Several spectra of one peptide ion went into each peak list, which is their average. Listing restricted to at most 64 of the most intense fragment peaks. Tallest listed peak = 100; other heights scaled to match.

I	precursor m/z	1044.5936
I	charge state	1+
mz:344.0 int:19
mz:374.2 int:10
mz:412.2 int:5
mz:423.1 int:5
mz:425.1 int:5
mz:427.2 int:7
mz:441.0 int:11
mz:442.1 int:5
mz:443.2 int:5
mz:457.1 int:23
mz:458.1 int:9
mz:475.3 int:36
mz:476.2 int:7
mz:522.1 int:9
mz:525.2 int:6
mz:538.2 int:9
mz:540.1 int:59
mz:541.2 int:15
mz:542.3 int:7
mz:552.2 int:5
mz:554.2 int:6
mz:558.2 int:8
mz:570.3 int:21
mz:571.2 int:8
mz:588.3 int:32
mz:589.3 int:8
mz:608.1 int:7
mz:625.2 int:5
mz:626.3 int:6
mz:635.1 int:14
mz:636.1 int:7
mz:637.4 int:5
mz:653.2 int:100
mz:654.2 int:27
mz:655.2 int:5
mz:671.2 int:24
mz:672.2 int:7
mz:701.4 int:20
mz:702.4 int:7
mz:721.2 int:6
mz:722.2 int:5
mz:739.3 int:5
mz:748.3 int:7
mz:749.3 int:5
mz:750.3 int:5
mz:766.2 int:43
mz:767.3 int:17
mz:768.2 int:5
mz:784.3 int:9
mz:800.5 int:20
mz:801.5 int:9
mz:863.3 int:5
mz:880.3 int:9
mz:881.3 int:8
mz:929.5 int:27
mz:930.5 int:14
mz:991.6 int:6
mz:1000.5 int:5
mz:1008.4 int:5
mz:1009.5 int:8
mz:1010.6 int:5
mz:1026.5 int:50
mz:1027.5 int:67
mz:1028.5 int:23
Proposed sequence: DEVILTLNK
Estimated probability: 0.99
PTMs: none; Formula: C46H81N11O16; Calculated mass: 1043.5863 Da; Cleavages seen: 7 of 8
Fragment assignments: b(3) = 344.0, y(3) = 374.2, b(4) = 457.1, b(4) isotope = 458.1, y(4) = 475.3, y(4) isotope = 476.2, b(5)-H2O = 552.2, b(5) or y(5)-H2O = 570.3, y(5) = 588.3, y(5) isotope = 589.3, b(6)-H2O = 653.2, b(6)-H2O isotope = 654.2, b(6) = 671.2, b(6) isotope = 672.2, y(6) = 701.4, y(6) isotope = 702.4, b(7) = 784.3, y(7) = 800.5, y(7) isotope = 801.5, y(8) = 929.5, y(8) isotope = 930.5, precursor-H2O = 1026.5, precursor-NH3 = 1027.5

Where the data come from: The sample was sourced from Escherichia coli. How were the ions fragmented? By CID. Fragment m/z values are accurate only to about 0.5.